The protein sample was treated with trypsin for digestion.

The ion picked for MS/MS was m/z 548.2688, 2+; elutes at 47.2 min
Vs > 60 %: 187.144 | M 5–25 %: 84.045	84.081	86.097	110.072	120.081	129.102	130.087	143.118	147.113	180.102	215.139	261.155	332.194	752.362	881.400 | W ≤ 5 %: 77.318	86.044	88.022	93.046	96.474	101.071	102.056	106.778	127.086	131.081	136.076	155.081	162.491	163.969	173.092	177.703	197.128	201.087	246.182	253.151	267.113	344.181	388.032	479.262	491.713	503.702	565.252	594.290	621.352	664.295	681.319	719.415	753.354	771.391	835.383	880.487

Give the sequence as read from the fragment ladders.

With a charge of 2+, the precursor at m/z 548.2688 amounts to 1094.523 Da as a neutral molecule.

We read the y series from the C-terminus, starting from water plus a proton (19.018):
y1 147.113: +128.095 = K
y2 261.155: +114.042 = N
y3 332.194: +71.039 = A
y4 479.262: +147.068 = F
y5 594.290: +115.028 = D
y6 681.319: +87.029 = S
y7 752.362: +71.043 = A
y8 881.400: +129.038 = E
Difference between MH+ and the last y ion: 214.13 = a gap consistent with L/I + T

b series, N-terminal residue first, counted from a proton (1.007):
b2 215.139: +214.132 = a gap consistent with L/I + T
b3 344.181: +129.042 = E
b(n) 835.383: +491.202 = residues not identified by this step
MH+ minus water minus the last b ion: 242.14 = a gap consistent with E + L/I, or K + N

From these steps alone: [214.132 Da]EASDFANK.

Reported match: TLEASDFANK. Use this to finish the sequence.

214.132: TL, 214.132 by calculation
Whole peptide: calculated 1094.524 Da, measured 1094.523.

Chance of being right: 99%
Fragment matches:
ion	m/z
y1	147.11
y2	261.16
y3	332.19
y4	479.26
y5	594.29
y6	681.32
y7	752.36
y8	881.40
b2	215.14
b3	344.18
b8	835.38
y1-H2O	129.10
y1-NH3	130.09
y6-NH3	664.30
b2-H2O	197.13
a2	187.14
EA-CO internal	173.09
EA internal	201.09
imm. E-H2O	84.05
imm. K-NH3	84.08
imm. L/I	86.10
imm. E	102.06
imm. F	120.08